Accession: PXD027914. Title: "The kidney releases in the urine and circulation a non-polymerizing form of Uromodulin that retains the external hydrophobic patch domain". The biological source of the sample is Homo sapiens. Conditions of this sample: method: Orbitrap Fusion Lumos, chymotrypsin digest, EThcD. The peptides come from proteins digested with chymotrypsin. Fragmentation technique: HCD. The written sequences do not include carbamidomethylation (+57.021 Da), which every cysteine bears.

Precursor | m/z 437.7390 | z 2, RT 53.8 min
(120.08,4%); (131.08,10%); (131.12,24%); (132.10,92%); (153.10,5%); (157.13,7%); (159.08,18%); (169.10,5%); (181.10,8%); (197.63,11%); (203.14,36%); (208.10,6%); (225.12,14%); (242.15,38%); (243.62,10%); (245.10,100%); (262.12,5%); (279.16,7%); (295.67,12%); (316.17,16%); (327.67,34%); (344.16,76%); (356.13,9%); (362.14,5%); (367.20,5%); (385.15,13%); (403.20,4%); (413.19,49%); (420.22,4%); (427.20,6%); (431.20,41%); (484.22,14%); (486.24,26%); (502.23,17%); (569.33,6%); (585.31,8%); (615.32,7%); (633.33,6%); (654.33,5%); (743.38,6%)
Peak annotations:
mz,ion
132.10,y1
203.14,y2
633.33,y6
242.15,b2
486.24,b4
585.31,b5
743.38,b7
569.33,y6-CH4SO
615.32,y6-H2O
225.12,b2-NH3
654.33,b6-H2O
344.16,PM[+15.9949]V internal
431.20,PM[+15.9949]VS internal
502.23,PM[+15.9949]VSA internal
Top hit: LQPM[+15.9949]VSAL 98%
Molecular formula: C38H67N9O12S
Error: +0.5 ppm
Matched intensity: 49%
Species: Homo sapiens
Precursor neutral mass: 873.463 Da
Stretches of unproven order: L1-Q2, P3-M4